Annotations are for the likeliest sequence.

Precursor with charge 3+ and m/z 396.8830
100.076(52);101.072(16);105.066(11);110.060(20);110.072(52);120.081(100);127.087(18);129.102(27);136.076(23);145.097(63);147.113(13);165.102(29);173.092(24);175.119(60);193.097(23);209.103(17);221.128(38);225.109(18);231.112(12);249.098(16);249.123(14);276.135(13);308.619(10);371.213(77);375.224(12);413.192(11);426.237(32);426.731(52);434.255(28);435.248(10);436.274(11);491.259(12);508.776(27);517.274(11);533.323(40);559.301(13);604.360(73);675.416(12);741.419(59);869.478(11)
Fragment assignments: y1 +R (175.119) | y3 +MK (434.255) | y4 +V (533.323) | y5 +A (604.360) | y6 +H (741.419) | y6 2+ (371.213) | y7 +Q (869.478) | y8 2+ +F (508.776) | y9 2+ +T (559.301) | b2 +AT (173.092) | y7-NH3 2+ (426.731) | a2 (145.097) | internal HA (209.103) | internal TF-CO (221.128) | internal TF-H2O (231.112) | internal TF (249.123) | internal FQ (276.135) | internal FQH (413.192) | Imm-Q (101.072) | Imm-H (110.072) | Imm-F (120.081)
Ranking:
1. ATFQHAVMKR: 99%
Molecular formula: C52H85N17O13S; Calculated mass: 1187.6233 Da; Mass error: +3.2 ppm; Share of listed intensity explained: 69%; Cleavages seen: 8 of 9; Source protein: Albumin 1 (alb1, P21848); Protein positions: 201-210

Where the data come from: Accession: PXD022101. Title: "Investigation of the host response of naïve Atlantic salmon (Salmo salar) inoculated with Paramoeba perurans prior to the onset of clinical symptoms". In terms of species, the sample is from Salmo salar. Sample details: material: blood serum. The protease used was trypsin. Peptides were fragmented with HCD and the spectra were recorded on Q Exactive.